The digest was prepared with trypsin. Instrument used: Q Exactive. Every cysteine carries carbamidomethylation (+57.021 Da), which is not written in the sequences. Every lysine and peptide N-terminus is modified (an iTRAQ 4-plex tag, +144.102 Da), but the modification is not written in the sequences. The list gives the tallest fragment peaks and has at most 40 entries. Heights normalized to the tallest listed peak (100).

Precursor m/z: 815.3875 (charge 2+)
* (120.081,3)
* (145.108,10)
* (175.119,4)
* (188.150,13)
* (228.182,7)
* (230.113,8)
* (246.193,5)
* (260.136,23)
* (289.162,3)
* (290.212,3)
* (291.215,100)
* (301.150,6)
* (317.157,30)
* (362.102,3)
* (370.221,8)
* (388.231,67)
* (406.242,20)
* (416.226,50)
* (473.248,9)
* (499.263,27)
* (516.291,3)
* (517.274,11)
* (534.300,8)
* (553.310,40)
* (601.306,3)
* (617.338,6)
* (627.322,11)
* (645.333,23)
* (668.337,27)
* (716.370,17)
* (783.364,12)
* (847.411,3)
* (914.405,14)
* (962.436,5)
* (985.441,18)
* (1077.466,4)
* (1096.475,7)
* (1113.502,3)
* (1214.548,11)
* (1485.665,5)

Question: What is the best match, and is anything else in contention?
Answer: DGVTQAMDDFDK
Assignment confidence: confident, 99%

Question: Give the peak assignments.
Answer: 291.215 [y1] | 388.231 [a3] | 416.226 [b3] | 553.310 [y3] | 317.157 [b2] | 499.263 [b4-H2O] | 668.337 [y4] | 260.136 [b1] | 645.333 [b5] | 406.242 [y2] | 985.441 [y7] | 716.370 [b6] | 914.405 [y6] | 783.364 [y5] | 517.274 [b4] | 627.322 [b5-H2O] | 1214.548 [y9] | 145.108 [whole tag] | 230.113 [internal-TQ] | 1096.475 [y8-NH3] | 301.150 [internal-TQA] | 617.338 [a5] | 962.436 [b8] | 1077.466 [b9] | 362.102 [internal-MDD] | 120.081 [Imm-F] | 289.162 [a2] | 1113.502 [y8] | 847.411 [b7]

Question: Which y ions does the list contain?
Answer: y1, y2, y3, y4, y5, y6, y7, y8 and y9.